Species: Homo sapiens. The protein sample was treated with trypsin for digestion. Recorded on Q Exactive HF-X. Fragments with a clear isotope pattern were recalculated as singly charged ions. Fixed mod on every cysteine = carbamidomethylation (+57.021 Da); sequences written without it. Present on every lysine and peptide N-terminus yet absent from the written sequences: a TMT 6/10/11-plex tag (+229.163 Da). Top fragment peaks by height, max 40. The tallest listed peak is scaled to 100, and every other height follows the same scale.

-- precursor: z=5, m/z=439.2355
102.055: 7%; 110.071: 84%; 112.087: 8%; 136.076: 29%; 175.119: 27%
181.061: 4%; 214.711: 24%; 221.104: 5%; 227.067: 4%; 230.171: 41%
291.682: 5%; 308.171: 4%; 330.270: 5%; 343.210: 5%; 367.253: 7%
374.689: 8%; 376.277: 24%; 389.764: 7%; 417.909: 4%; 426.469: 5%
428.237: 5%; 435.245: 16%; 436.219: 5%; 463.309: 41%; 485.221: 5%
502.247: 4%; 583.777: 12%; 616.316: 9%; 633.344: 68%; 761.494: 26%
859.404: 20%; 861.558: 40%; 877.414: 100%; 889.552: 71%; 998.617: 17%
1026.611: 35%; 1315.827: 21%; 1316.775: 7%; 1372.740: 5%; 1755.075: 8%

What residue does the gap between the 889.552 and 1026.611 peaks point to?
gap=137.059; residue=histidine (H); residue mass=137.059

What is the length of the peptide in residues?
The peptide is 12 residues long.

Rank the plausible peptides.
SSKQHYNCEHSK
Certainty: almost certain

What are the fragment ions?
102.055 [imm. E] | 110.071 [imm. H] | 136.076 [imm. Y] | 230.171 [cleaved tag] | 291.682 [y3-18(2+)] | 376.277 [y1] | 435.245 [b7(3+)] | 436.219 [y5-18(2+)] | 463.309 [y2] | 502.247 [y6(2+)] | 583.777 [y7(2+)] | 761.494 [b3] | 861.558 [a4] | 889.552 [b4] | 998.617 [a5] | 1026.611 [b5]

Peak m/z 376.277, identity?
The annotation at m/z 376.277 is y1, which stands for the last residue (K), charge 1+.

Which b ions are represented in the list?
b3, b4, b5 and b7.

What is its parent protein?
Serpin H1 (SERPINH1, P50454), residues 149 to 160.